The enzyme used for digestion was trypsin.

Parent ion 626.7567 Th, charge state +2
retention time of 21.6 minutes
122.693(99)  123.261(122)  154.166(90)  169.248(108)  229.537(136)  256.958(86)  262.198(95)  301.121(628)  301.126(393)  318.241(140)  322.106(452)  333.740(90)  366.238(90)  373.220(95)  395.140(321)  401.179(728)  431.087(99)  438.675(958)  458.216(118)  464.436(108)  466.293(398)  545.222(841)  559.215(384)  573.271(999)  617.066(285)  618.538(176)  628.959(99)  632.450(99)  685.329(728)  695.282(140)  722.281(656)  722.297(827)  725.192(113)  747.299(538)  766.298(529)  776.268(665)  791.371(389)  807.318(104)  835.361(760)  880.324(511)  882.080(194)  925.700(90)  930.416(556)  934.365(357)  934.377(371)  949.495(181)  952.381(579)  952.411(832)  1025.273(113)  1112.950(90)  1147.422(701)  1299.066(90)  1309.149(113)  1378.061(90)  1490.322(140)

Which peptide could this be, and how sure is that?
YHEEYLY[Phospho]R, 95%

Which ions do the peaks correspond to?
301.126 b2
545.222 y7++
559.215 b4
722.281 b5
835.361 b6
934.365 y6-H2O
952.381 y6